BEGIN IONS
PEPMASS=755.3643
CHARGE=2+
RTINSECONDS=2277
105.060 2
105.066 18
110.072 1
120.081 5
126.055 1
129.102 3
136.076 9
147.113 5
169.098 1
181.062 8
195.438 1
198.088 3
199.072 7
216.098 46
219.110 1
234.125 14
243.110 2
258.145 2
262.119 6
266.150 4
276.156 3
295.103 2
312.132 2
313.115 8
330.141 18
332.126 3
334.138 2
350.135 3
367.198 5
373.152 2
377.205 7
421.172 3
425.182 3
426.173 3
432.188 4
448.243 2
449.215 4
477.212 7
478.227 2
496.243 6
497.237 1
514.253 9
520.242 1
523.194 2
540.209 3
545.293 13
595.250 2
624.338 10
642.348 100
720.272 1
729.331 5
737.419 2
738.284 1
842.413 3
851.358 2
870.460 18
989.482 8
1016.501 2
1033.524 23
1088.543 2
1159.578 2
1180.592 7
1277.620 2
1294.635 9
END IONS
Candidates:
1) SQNFYDLPPATEK, very strong, 99%
Modified residues: none
Monoisotopic mass: 1508.7147 Da
Mass error: -0.4 ppm
Bond coverage: 10 of 12
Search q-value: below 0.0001
Protein match: Protein-lysine N-methyltransferase EFM5 (EFM5, A0A9N8RAT5)
Protein positions: 350-362
Neutral mass: 1508.714 Da
Order taken from the database: S1-Q2, D6-L7
Matched peaks: 120.081 -> imm(F), 129.102 -> y1-H2O, 136.076 -> imm(Y), 147.113 -> y1, 169.098 -> internal PA, 198.088 -> b2-H2O, 199.072 -> b2-NH3, 216.098 -> b2, 234.125 -> internal NF-CO, 243.110 -> internal QN, 258.145 -> y2-H2O, 262.119 -> internal NF, 266.150 -> internal PPA, 276.156 -> y2, 312.132 -> b3-H2O, 313.115 -> b3-NH3, 330.141 -> b3, 367.198 -> internal PPAT, 377.205 -> y3, 425.182 -> internal NFY, 448.243 -> y4, 449.215 -> a4, 477.212 -> b4, 496.243 -> internal PPATE, 540.209 -> internal NFYD, 545.293 -> y5, 624.338 -> y6-H2O, 642.348 -> y6, 737.419 -> y7-H2O, 851.358 -> b7-NH3, 870.460 -> y8, 1016.501 -> y9-NH3, 1033.524 -> y9, 1180.592 -> y10, 1277.620 -> y11-NH3, 1294.635 -> y11

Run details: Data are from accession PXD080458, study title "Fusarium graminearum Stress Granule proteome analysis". In terms of species, the sample is from Fusarium graminearum. Recorded for this sample: extract: stress granule-enriched fraction. Digestion of the proteins employed trypsin. Source instrument: Q Exactive.